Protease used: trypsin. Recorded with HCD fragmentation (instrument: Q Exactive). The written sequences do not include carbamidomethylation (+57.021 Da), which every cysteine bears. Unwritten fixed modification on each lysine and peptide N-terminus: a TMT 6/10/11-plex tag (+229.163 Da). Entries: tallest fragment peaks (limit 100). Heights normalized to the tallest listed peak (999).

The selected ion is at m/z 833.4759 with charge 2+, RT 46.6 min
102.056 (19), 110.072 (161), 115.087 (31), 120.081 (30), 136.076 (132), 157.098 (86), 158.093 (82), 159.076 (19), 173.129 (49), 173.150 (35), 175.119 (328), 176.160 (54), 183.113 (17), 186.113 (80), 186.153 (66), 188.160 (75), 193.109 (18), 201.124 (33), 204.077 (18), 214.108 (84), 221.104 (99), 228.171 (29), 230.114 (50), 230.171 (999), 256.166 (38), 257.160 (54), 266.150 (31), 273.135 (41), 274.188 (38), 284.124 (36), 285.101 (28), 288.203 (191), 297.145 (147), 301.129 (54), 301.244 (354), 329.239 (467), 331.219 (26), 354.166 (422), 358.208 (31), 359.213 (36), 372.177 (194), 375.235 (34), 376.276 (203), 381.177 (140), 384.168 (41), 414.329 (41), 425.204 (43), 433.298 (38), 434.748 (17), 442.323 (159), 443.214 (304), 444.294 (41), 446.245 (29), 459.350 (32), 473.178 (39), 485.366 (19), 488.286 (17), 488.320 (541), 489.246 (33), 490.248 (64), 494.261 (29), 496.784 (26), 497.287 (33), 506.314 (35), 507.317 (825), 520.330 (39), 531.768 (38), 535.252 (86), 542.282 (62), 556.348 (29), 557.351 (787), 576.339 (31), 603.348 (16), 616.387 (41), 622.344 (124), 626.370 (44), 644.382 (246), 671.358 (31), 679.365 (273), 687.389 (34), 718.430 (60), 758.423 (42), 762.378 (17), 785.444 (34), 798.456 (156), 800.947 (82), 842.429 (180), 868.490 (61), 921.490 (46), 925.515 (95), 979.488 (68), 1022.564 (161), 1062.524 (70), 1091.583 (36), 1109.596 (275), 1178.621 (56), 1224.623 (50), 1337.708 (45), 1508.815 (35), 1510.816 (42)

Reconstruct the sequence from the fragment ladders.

The precursor at m/z 833.4759 with charge 2+ has a neutral mass of 1664.937 Da.

y series, read from the C-terminus, beginning at water plus a proton (19.018):
y1 175.119: +156.101 = R
y2 274.188: +99.069 = V
y3 375.235: +101.047 = T
y4 488.320: +113.085 = L/I
y5 603.348: +115.028 = maybe D
y? 868.490: +265.142 = a gap that this step does not resolve
y? 925.515: +57.025 = G
y? 1022.564: +97.049 = P
y? 1109.596: +87.032 = S
y? 1224.623: +115.027 = D
y? 1337.708: +113.085 = L/I
Taking the last y ion from MH+ leaves 328.24 = V with the terminal +229.16

b series, N-terminal residue first, counted from a proton (1.007):
b1 329.239: +328.232 = V with the terminal +229.16
b2 442.323: +113.084 = L/I
b3 557.351: +115.028 = D
b4 644.382: +87.031 = S
b6 798.456: +154.074 = a gap that could be G + P
b? 1178.621: +380.165 = a gap that this step does not resolve

Combined: VLDSPG(265.142 Da)(115.028 Da)LTVR. These steps give only the mass of each gap. Read L as L or I.

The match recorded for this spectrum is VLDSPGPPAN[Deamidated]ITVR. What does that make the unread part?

- PPA: calculated 265.143, observed 265.142
- N[Deamidated]: calculated 115.027, observed 115.028
Its calculated mass is 1664.930 Da, and the precursor gives 1664.937.

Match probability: 0.99
Peak identities:
| m/z | ion |
|---|---|
| 158.093 | y1-NH3 |
| 175.119 | y1 |
| 230.171 | tag ion |
| 257.160 | y2-NH3 |
| 266.150 | internal PPA |
| 274.188 | y2 |
| 284.124 | internal PAN[Deamidated] |
| 301.244 | a1 |
| 329.239 | b1 |
| 358.208 | y3-NH3 |
| 375.235 | y3 |
| 381.177 | internal PPAN[Deamidated] |
| 414.329 | a2 |
| 434.748 | y8++ |
| 442.323 | b2 |
| 488.320 | y4 |
| 494.261 | internal PPAN[Deamidated]I |
| 535.252 | internal PGPPAN[Deamidated] |
| 557.351 | b3 |
| 603.348 | y5 |
| 616.387 | a4 |
| 626.370 | b4-H2O |
| 644.382 | b4 |
| 798.456 | b6 |
| 868.490 | y8 |
| 925.515 | y9 |
| 1022.564 | y10 |
| 1091.583 | y11-H2O |
| 1109.596 | y11 |
| 1178.621 | b10 |
| 1224.623 | y12 |
| 1337.708 | y13 |